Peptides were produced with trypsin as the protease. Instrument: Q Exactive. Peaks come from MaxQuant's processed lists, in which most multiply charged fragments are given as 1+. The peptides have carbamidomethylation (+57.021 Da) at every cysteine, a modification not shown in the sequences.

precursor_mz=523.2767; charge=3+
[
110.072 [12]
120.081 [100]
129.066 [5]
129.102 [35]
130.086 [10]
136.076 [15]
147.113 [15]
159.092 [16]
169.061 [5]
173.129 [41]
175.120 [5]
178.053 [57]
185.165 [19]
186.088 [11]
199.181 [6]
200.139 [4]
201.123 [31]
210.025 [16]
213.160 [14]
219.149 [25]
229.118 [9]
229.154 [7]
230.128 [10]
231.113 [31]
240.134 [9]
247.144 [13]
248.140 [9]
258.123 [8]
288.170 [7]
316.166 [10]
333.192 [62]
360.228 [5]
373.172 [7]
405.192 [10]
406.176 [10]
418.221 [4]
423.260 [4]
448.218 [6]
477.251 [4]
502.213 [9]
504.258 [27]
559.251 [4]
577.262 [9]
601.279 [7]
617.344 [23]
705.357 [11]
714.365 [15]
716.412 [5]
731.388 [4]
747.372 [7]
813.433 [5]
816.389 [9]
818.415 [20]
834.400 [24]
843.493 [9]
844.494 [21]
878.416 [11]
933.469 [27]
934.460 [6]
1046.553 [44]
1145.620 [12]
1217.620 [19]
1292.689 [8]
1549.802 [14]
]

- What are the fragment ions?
  147.113	y1
333.192	y2
448.218	y3
577.262	y4
705.357	y5
834.400	y6
933.469	y7
1046.553	y8
1145.620	y9
1292.689	y10
129.102	y1-H2O
130.086	y1-NH3
316.166	y2-NH3
559.251	y4-H2O
816.389	y6-H2O
258.123	b2-H2O
405.192	b3-H2O
406.176	b3-NH3
504.258	b4-H2O
617.344	b5-H2O
716.412	b6-H2O
1217.620	b10-H2O
248.140	a2
185.165	internal VL-CO
201.123	internal VE-CO
213.160	internal VL
219.149	internal FV-CO
229.118	internal VE
247.144	internal FV
360.228	internal FVL
373.172	internal KED
502.213	internal EKED
120.081	imm(F)
159.092	imm(W)

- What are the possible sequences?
  QFFVLVEKEDWK 99%